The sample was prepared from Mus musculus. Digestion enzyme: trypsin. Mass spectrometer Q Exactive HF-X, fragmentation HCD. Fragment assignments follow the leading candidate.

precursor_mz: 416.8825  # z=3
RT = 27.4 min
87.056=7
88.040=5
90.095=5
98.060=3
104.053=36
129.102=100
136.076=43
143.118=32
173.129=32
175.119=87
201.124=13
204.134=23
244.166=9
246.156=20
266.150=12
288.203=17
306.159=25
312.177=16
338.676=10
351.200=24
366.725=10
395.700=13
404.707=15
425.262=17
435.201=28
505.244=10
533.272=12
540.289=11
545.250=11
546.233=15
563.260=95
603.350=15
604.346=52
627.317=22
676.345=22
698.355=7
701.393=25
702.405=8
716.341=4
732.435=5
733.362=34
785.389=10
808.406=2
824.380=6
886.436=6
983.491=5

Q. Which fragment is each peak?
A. [(175.12, "y1"), (627.32, "y5"), (425.26, "y3"), (312.18, "y2"), (266.15, "b3"), (533.27, "b6-H2O"), (540.29, "y4"), (785.39, "y7"), (698.36, "y6"), (886.44, "y8"), (824.38, "b9"), (983.49, "y9"), (88.04, "D immonium")]

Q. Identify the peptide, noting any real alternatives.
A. PPAPTSASDLHR, probability 0.99